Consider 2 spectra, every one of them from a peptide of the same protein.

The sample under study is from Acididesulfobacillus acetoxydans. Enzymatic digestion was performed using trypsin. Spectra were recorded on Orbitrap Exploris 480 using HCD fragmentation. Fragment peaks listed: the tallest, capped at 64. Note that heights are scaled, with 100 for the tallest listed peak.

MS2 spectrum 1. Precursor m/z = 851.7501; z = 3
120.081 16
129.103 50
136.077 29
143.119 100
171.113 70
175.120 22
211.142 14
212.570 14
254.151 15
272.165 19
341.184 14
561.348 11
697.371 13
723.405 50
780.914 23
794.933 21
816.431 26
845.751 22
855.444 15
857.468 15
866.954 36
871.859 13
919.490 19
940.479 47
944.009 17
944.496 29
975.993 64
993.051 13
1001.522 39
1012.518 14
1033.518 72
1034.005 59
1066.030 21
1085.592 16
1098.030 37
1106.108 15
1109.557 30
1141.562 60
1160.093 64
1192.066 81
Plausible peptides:
  AVTSEDAM(ox)TADWARLPYELLER (99%)
Annotated peaks: 136.077 [immonium Y], 143.119 [a2], 171.113 [b2], 175.120 [y1], 254.151 [b3-H2O], 272.165 [b3], 341.184 [b4-H2O], 723.405 [y11²⁺], 780.914 [y12²⁺], 816.431 [y13²⁺], 845.751 [parent-H2O³⁺], 866.954 [y14²⁺], 919.490 [y7], 940.479 [y15²⁺], 975.993 [y16²⁺], 1033.518 [y17²⁺], 1066.030 [y18-CH4SO²⁺], 1098.030 [y18²⁺], 1141.562 [y19²⁺], 1192.066 [y20²⁺]

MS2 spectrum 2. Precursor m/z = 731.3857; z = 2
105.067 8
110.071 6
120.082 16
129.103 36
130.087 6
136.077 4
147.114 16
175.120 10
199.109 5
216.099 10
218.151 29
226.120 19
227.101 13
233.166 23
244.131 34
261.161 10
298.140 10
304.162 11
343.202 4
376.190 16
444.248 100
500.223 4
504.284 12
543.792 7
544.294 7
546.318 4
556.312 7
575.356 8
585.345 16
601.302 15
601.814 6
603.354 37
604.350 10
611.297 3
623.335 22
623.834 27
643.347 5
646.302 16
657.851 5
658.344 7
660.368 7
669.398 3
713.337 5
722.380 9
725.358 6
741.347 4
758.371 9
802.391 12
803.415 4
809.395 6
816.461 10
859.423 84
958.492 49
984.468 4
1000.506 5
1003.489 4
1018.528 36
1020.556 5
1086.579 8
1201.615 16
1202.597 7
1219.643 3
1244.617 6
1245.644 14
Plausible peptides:
  FLDKVGGVSDPEAK (99%)
Annotated peaks: 120.082 [immonium F], 129.103 [y1-H2O], 130.087 [y1-NH3], 147.114 [y1], 218.151 [y2], 233.166 [a2], 244.131 [internal DK], 261.161 [b2], 298.140 [internal PEA], 343.202 [internal DKV], 376.190 [b3], 444.248 [y4], 504.284 [b4], 543.792 [y11²⁺], 544.294 [y11²⁺+i], 575.356 [a5], 585.345 [b5-H2O], 601.302 [y12²⁺], 603.354 [b5], 643.347 [b6-NH3], 646.302 [y6], 657.851 [y13²⁺], 660.368 [b6], 722.380 [parent-H2O²⁺], 802.391 [y8], 816.461 [b8], 859.423 [y9], 958.492 [y10], 1000.506 [b10-H2O], 1018.528 [b10], 1086.579 [y11], 1201.615 [y12], 1244.617 [b12]

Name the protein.
GMP synthase [glutamine-hydrolyzing] (guaA, A0A8S0VWK5).

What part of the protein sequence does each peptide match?
FLDKVGGVSDPEAK (285-298), AVTSEDAMTADWARLPYELLER (462-483).

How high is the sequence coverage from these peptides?
Covered residues: 36/513 (7%).